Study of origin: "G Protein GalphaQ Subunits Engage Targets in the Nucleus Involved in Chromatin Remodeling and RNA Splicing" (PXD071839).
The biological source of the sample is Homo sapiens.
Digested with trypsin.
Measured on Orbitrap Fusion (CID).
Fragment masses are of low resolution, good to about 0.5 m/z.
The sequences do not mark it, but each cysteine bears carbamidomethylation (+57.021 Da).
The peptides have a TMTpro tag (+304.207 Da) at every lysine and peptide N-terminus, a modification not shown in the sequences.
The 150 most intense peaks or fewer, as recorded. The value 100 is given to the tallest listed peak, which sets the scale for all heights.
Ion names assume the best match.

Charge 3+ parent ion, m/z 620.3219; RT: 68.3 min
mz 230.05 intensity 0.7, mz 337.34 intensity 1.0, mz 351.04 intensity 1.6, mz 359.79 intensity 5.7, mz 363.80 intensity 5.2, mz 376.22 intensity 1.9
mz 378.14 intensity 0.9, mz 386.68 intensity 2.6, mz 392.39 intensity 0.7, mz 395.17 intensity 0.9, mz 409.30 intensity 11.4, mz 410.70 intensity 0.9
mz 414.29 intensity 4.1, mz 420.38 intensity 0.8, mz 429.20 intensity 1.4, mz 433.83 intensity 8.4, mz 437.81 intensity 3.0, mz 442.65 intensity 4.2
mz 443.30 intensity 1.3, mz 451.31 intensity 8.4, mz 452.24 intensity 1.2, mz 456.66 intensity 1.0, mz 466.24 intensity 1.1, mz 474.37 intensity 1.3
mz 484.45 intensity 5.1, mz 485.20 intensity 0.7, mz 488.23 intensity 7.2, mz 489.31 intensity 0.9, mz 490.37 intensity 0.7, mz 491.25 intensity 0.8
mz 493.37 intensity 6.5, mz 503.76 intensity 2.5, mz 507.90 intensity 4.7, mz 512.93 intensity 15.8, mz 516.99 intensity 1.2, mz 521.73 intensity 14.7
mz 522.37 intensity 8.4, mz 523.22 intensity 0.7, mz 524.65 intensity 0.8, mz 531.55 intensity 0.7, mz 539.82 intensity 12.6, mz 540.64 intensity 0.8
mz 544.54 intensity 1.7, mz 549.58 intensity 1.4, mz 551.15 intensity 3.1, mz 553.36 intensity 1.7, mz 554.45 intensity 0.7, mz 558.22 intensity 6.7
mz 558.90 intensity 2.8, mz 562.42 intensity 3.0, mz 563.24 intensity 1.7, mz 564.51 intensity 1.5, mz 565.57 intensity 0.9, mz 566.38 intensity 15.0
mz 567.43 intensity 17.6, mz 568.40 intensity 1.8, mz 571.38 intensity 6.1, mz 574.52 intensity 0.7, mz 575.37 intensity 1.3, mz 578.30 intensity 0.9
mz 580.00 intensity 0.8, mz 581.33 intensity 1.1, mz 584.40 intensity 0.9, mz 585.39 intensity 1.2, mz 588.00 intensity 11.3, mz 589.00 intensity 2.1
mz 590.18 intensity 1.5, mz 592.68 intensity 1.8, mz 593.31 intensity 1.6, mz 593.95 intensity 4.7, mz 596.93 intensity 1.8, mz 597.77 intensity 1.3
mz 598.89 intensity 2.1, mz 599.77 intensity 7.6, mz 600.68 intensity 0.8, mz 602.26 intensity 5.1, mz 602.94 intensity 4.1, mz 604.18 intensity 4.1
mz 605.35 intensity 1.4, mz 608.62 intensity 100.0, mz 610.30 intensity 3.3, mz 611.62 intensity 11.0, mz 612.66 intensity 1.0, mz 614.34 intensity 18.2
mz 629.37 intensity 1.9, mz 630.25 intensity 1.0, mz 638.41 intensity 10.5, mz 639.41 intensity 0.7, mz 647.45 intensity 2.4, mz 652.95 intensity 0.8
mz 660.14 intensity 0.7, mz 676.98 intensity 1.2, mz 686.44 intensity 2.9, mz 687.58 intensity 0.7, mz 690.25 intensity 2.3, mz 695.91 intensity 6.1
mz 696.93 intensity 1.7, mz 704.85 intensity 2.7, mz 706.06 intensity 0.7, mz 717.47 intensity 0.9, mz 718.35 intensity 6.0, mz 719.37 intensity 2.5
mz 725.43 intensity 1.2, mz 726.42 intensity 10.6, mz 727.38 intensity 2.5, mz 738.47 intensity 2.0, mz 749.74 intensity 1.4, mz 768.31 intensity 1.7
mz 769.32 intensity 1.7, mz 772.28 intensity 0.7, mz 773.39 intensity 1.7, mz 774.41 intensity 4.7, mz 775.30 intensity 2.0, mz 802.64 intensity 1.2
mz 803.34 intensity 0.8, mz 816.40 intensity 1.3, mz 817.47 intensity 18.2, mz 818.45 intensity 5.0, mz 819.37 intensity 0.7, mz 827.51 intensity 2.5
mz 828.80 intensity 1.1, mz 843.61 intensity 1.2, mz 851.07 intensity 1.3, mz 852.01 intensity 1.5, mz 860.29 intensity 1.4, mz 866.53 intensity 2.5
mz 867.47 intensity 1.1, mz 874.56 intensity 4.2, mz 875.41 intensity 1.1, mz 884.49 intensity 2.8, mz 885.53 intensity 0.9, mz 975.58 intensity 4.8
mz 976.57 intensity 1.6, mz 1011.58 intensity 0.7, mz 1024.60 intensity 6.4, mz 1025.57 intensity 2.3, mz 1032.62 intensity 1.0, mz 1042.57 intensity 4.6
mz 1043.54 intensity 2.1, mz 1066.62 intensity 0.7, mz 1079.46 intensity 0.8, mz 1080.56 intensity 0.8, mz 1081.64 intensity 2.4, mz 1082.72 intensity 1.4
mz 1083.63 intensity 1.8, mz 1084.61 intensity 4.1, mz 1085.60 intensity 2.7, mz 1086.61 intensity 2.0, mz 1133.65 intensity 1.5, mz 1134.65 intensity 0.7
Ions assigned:
451.31	y(1)
566.38	y(2)
726.42	y(3)
827.51	y(4)
884.49	y(5)
493.37	y(6)^2+
1042.57	y(7)
521.73	y(7)^2+
571.38	y(8)^2+
718.35	b(4)
817.47	b(5)
409.30	b(5)^2+
874.56	b(6)
437.81	b(6)^2+
975.58	b(7)
488.23	b(7)^2+
567.43	b(9)^2+
647.45	b(10)^2+
704.85	b(11)^2+
866.53	y(5)-H2O
512.93	y(7)-H2O^2+
638.41	b(10)-H2O^2+
614.34	p-H2O^3+
452.24	y(1) iso1
719.37	b(4) iso1
727.38	y(3) iso1
818.45	b(5) iso1
867.47	y(5)-H2O iso1
875.41	b(6) iso1
885.53	y(5) iso1
976.57	b(7) iso1
1043.54	y(7) iso1
Putative peptide: ANNNVGTGTCDK
Est. probability: 99%
Modifications: only the fixed ones
Elemental formula: C63[13C]14H129N19[15N]4O27S
Theoretical neutral mass: 1857.9500 Da
Precursor mass error: -3.3 ppm
Explained intensity: 37%
Cleavages seen: 8 of 11
Protein match: Lysine-specific demethylase 6A (KDM6A, O15550)
Location: 788-799
Organism: Homo sapiens